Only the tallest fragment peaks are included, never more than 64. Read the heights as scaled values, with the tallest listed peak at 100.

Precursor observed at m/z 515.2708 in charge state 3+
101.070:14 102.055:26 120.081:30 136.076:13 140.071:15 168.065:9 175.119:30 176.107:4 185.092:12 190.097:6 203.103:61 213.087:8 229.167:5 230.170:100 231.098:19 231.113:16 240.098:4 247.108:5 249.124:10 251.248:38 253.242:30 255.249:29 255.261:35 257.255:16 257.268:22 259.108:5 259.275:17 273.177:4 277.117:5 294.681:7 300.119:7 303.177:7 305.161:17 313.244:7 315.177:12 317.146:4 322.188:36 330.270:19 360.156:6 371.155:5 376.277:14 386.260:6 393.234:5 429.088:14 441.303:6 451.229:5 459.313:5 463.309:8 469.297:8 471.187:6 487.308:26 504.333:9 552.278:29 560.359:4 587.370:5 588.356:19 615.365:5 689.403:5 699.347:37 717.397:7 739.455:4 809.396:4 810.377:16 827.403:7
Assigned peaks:
y1 +R 175.119
y2 +F 322.188
y3 +E 451.229
y4 +T 552.278
y5 +F 699.347
y6 +Q 827.403
b2 +TE 231.098
b3 +K[+229.1629] 588.356
b3++ 294.681
b4 +E 717.397
y2-NH3 305.161
y6-H2O 809.396
y6-NH3 810.377
b2-H2O 213.087
a2 203.103
a3 560.359
a4 689.403
int K[+229.1629]EQ 615.365
imm(Q) 101.070
imm(E) 102.055
imm(F) 120.081
whole tag 230.170
Interpretation: TEK[+229.1629]EQFTEFR
How sure: 99%
Calculated monoisotopic mass: 1542.7881 Da; Explained intensity: 50%; Cleavages seen: 8 of 9; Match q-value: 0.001; Protein match: Calumenin b (A0A3Q2CDK3); Species: Cyprinodon variegatus; Neutral mass: 1542.791 Da; Residues whose order the peaks leave open: T1-E2

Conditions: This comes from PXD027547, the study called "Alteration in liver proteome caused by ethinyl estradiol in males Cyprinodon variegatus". Organism: Cyprinodon variegatus. Experimental condition: run type: fraction series; material: liver; sex: male; TMT mix: 5 ethinyl estradiol 100 ng/L pools and 5 solvent control (DMSO) pools; time: 7 days exposure. The digestion used trypsin. The data come from LTQ Orbitrap Elite.